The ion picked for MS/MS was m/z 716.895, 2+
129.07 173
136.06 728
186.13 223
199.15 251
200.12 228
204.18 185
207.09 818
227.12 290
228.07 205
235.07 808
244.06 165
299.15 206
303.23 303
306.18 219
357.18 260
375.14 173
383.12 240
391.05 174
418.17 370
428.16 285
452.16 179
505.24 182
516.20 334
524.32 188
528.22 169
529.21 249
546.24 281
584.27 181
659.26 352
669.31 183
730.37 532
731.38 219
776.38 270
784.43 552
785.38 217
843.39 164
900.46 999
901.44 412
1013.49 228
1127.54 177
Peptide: AYANLGLALQDVGK
Match confidence: 0.99
Elemental formula: C64H105N17O20; Explained intensity: 66%; Backbone bonds with an ion: 11 of 13; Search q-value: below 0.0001; Order not shown by the fragments: A1-Y2, G13-K14
Fragment ions: y2 (204.18) | y3 (303.23) | y4 (418.17) | y5 (546.24) | y6 (659.26) | y7 (730.37) | y8 (843.39) | y9 (900.46) | y10 (1013.49) | y11 (1127.54) | b2 (235.07) | b3 (306.18) | y1-H2O (129.07) | y2-H2O (186.13) | y5-H2O (528.22) | y5-NH3 (529.21) | b5-NH3 (516.20) | a2 (207.09) | a5 (505.24) | imm. Y (136.06) | y7 13C (731.38) | y9 13C (901.44)

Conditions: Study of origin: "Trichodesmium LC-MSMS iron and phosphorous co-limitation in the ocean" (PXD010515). Sample species: Trichodesmium erythraeum IMS101. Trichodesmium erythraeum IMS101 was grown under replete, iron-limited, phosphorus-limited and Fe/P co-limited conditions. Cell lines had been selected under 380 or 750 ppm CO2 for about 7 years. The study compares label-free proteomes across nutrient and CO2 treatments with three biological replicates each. Sample conditions: strain: IMS101. The proteins were cleaved with trypsin. The data come from Orbitrap Fusion. Expect fragment mass errors of up to 0.5 m/z.